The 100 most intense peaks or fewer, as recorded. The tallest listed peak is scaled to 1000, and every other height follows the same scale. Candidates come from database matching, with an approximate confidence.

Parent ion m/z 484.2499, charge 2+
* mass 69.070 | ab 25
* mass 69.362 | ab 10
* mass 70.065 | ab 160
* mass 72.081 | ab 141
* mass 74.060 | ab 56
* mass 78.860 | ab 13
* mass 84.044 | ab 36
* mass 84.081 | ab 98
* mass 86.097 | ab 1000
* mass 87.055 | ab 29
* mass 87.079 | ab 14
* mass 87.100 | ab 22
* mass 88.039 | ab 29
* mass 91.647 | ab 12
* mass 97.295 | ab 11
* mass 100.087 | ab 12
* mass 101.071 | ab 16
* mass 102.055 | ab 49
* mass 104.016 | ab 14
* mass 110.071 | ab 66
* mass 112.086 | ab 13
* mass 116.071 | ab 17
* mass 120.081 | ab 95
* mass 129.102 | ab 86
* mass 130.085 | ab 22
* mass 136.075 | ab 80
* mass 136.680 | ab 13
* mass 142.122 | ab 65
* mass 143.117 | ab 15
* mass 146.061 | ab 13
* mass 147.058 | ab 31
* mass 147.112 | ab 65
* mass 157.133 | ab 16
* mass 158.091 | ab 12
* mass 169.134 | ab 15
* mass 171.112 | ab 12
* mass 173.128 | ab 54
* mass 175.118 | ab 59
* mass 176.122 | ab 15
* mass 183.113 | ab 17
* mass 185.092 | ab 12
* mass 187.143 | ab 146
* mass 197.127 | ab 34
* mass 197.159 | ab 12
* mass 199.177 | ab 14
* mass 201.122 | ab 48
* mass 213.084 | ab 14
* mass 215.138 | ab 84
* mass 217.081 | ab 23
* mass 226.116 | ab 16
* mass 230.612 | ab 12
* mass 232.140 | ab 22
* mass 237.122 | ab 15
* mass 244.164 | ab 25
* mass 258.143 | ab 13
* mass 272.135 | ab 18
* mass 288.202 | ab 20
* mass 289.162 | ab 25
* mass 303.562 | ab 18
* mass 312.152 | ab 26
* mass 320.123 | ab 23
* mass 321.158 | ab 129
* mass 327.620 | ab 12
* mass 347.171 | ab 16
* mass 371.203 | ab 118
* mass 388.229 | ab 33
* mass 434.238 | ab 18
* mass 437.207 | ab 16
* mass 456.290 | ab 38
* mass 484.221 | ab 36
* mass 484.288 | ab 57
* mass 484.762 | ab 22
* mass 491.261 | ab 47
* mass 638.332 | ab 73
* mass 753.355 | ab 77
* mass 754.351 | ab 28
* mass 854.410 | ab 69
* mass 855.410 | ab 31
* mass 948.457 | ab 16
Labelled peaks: 147.112 -> y1 +K | 321.158 -> y2 +C[Propionamide] | 434.238 -> y3 +L | 491.261 -> y4 +G | 638.332 -> y5 +F | 753.355 -> y6 +D | 854.410 -> y7 +T | 215.138 -> b2 +LT | 129.102 -> y1-18 | 130.085 -> y1-17 | 197.127 -> b2-18 | 312.152 -> b3-18 | 187.143 -> a2 | 143.117 -> GL-28 internal | 171.112 -> GL internal | 217.081 -> TD internal | 320.123 -> DFG internal | 74.060 -> immonium T | 84.081 -> immonium K-17 | 86.097 -> immonium L/I | 88.039 -> immonium D | 120.081 -> immonium F | 87.100 -> immonium L/I iso1 | 855.410 -> y7 iso1
Call: LTDFGLC[Propionamide]K (confidence 50%) / ITDFGLC[Propionamide]K (confidence 50%)
The sequence fits with Ile and with Leu.
Neutral mass: 966.485 Da

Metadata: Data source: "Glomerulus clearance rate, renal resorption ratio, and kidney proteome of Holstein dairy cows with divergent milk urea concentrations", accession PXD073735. The sample was prepared from Bos taurus. Conditions of this sample: strain: German Holstein; material: kidney cortex and medulla; medium: total mixed ration, 15% crude protein. Protein digestion was performed with trypsin. Instrument for these spectra: Q Exactive HF.